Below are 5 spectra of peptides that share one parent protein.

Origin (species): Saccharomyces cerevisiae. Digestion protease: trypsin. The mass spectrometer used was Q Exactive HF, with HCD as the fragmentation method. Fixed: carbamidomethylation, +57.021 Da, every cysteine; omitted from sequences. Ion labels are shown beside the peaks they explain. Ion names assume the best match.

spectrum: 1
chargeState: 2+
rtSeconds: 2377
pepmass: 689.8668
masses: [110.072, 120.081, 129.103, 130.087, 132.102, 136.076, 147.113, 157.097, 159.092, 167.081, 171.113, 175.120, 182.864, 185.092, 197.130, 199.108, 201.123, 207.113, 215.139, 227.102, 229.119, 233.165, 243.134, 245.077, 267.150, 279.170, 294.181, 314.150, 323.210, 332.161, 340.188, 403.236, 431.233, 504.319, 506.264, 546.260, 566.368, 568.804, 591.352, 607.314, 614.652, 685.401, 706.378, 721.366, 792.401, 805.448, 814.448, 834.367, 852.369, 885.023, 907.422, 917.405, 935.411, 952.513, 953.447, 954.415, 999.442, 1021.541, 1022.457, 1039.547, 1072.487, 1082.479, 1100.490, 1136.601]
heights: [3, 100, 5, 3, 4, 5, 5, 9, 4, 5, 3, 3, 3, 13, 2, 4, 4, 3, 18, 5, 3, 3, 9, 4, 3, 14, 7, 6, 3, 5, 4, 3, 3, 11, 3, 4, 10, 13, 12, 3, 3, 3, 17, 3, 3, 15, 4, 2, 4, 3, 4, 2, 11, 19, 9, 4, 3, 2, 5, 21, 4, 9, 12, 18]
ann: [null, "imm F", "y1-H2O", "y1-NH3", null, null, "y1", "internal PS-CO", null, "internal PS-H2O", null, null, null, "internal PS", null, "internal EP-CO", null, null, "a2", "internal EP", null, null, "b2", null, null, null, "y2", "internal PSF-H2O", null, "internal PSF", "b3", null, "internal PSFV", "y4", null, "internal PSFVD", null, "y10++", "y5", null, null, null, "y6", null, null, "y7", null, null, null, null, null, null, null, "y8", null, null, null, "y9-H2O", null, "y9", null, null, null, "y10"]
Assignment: IEPSFVDSPLFK 99%

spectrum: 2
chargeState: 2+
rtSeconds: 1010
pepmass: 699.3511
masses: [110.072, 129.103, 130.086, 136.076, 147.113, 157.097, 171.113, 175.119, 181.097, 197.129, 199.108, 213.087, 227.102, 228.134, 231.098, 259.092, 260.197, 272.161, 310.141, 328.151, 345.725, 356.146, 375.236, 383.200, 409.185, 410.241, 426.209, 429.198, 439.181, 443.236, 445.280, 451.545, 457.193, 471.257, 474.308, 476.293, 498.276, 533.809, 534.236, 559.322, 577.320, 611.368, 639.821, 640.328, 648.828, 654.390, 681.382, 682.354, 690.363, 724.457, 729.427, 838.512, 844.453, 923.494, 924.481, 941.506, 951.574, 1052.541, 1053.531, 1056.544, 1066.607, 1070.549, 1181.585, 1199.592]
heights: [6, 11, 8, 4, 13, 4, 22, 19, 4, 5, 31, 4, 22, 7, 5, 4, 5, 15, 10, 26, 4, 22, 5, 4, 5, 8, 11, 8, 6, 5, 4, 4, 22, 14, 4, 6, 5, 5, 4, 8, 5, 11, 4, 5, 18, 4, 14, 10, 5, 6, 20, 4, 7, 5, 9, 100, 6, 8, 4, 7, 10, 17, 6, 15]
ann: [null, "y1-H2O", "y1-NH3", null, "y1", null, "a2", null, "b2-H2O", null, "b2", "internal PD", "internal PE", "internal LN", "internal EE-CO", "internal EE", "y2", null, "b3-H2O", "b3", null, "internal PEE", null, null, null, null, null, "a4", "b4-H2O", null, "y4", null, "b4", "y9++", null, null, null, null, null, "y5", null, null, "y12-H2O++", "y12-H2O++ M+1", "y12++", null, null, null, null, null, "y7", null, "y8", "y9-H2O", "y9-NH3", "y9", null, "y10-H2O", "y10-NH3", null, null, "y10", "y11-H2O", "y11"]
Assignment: TPEEPDGLNNALK 99%

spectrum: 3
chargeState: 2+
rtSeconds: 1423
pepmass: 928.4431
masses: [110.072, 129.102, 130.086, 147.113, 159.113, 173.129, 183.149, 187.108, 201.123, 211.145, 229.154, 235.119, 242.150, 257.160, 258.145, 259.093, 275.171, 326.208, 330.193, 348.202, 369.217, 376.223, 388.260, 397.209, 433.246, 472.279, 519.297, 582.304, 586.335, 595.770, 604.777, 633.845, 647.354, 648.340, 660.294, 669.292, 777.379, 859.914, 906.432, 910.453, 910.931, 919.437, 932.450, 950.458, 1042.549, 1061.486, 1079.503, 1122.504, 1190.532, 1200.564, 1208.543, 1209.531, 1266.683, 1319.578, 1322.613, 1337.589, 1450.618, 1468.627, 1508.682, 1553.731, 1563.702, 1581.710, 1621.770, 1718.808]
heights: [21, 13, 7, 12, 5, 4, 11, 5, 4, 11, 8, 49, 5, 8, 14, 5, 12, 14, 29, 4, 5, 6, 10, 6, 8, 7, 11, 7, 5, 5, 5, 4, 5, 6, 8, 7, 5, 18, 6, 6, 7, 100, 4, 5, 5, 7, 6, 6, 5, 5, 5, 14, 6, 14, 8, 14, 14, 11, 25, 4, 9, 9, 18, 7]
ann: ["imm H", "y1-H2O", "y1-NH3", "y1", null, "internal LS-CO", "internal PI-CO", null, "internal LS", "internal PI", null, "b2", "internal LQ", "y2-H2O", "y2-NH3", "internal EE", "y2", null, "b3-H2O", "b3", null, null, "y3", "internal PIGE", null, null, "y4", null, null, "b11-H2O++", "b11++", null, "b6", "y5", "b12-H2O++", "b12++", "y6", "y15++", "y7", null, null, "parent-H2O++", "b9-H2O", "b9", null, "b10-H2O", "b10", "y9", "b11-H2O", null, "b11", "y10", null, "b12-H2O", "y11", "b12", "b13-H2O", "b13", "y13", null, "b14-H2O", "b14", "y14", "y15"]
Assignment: HPIGELSSEEEEMLQK 99%

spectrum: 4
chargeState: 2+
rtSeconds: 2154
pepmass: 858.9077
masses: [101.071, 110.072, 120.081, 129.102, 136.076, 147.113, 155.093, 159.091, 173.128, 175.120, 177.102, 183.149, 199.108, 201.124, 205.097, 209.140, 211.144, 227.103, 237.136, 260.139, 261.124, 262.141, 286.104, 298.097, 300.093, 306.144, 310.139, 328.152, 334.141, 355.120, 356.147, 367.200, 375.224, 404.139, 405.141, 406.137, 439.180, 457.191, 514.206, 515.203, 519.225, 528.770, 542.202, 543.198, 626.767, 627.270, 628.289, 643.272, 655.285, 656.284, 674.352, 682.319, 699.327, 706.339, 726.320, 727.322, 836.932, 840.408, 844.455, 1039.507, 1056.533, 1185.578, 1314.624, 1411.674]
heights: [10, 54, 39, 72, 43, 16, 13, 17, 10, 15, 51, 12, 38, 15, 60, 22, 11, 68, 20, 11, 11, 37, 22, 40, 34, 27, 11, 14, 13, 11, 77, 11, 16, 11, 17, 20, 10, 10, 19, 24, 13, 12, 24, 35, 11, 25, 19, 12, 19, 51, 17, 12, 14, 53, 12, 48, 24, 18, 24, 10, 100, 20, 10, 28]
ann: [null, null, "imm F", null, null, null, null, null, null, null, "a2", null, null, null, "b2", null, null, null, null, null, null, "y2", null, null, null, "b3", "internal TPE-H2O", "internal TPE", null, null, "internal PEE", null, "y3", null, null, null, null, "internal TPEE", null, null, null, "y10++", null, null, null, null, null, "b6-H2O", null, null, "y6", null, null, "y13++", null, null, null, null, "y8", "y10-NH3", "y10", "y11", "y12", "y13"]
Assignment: GFTPEEPDGLNNALKD 99%

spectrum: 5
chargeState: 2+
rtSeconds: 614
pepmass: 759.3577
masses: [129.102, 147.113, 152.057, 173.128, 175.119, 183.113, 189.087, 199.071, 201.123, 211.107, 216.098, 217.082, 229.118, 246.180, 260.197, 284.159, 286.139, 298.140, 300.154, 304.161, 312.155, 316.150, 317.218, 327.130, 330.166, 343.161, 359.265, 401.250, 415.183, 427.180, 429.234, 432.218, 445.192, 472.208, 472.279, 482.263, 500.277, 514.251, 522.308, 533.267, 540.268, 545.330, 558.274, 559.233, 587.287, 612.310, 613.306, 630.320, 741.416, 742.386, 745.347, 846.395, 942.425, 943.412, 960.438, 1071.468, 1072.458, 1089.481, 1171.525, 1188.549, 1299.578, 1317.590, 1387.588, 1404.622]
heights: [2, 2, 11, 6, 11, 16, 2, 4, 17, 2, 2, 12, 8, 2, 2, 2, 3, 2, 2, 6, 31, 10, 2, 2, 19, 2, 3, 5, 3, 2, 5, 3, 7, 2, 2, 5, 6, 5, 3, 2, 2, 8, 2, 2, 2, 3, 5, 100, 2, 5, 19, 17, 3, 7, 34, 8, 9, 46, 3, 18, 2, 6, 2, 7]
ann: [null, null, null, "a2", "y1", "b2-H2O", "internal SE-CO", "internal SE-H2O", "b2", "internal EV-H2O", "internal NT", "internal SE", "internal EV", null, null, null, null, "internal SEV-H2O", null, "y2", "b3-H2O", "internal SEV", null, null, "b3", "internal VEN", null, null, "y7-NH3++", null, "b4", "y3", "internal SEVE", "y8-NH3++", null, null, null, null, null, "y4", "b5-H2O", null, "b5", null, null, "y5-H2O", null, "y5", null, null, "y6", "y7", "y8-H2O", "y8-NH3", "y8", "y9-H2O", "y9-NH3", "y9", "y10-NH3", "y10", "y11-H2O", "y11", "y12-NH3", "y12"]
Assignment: ISEVENTDPTQER 99%

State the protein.
Malate dehydrogenase, mitochondrial (MDH1, P17505).

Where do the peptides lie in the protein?
GFTPEEPDGLNNALKD (72-87), TPEEPDGLNNALK (74-86), ISEVENTDPTQER (176-188), IEPSFVDSPLFK (267-278), HPIGELSSEEEEMLQK (300-315).

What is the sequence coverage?
Out of 334 residues, 57; that is 17%.